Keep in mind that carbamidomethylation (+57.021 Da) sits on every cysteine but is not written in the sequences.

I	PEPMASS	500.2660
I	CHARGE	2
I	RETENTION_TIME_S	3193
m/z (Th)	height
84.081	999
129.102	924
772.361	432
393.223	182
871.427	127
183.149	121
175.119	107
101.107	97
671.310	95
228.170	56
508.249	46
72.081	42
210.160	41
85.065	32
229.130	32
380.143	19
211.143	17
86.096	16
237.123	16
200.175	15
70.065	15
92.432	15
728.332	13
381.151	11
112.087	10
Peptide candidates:
- KVTYDFAR, confident, 99%
Molecular formula: C46H70N12O13
Error: -1.1 ppm
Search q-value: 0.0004
Neutral mass: 998.517 Da
Order not fixed by the main ion series: F6-A7
Peak assignments:
- 175.119: y1
- 393.223: y3
- 508.249: y4
- 671.310: y5
- 772.361: y6
- 871.427: y7
- 228.170: b2
- 229.130: y2-NH3
- 210.160: b2-H2O
- 211.143: b2-NH3
- 101.107: a1
- 200.175: a2
- 380.143: TYD internal
- 72.081: imm(V)
- 84.081: imm(K-NH3)
- 112.087: imm(R-NH3)

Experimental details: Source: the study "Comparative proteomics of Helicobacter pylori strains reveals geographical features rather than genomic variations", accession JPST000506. Recorded for this sample: organism: Helicobacter pylori. The digest was prepared with trypsin.